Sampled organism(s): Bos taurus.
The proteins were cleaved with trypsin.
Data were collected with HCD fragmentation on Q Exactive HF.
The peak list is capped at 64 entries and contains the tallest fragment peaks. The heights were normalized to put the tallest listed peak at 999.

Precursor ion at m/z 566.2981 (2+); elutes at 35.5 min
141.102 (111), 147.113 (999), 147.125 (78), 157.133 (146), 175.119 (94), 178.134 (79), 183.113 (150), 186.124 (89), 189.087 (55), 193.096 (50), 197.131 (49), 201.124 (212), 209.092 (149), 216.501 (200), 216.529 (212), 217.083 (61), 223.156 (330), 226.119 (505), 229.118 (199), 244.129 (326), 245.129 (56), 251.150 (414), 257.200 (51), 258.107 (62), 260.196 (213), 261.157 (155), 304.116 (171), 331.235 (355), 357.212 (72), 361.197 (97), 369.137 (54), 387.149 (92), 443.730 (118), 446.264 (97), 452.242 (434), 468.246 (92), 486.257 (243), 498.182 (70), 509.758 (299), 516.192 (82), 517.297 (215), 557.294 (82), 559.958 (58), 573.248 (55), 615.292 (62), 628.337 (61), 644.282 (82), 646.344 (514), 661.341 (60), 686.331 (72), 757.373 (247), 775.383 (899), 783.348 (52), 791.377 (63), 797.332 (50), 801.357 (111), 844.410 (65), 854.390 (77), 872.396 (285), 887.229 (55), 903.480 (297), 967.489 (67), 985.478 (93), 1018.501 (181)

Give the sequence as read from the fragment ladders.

A precursor at m/z 566.2981 with charge 2+ means a neutral mass of 1130.582 Da.

y series, read from the C-terminus, starting from water plus a proton (19.018):
y1 147.113: +128.095 = K
y2 260.196: +113.083 = L/I
y3 331.235: +71.039 = A
y4 446.264: +115.029 = D
y5 517.297: +71.033 = A
y6 646.344: +129.047 = E
y7 775.383: +129.039 = E
y8 903.480: +128.097 = K
y9 1018.501: +115.021 = D
Step from the final y ion to the whole peptide (MH+): 113.09 = L/I

With a proton (1.007) as the starting point, the b ladder from the N-terminus reads:
b2 229.118: +228.111 = a gap consistent with D + L/I, or E + V, or M + P
b3 357.212: +128.094 = K
b4 486.257: +129.045 = E
b5 615.292: +129.035 = E
b6 686.331: +71.039 = A
b7 801.357: +115.026 = D
b8 872.396: +71.039 = A
b9 985.478: +113.082 = L/I
Between the last b ion and the whole peptide (MH+ - H2O): 128.10 = K

It matches LDKEEADAIK, which is 1130.582 Da by calculation. Telling L from I takes more than these masses.

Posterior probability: 99%
Annotation:
y1	147.113
a2	201.124
b2	229.118
int. DK	244.129
int. ADA	258.107
y2	260.196
y3	331.235
b3	357.212
int. EADA	387.149
y8-NH3(2+)	443.730
y4	446.264
y8(2+)	452.242
b4-H2O	468.246
b4	486.257
y9(2+)	509.758
y5	517.297
precursor-H2O(2+)	557.294
b5	615.292
y6-H2O	628.337
y6	646.344
b6	686.331
y7-H2O	757.373
y7	775.383
b7-H2O	783.348
b7	801.357
b8-H2O	854.390
b8	872.396
y8	903.480
b9-H2O	967.489
b9	985.478
y9	1018.501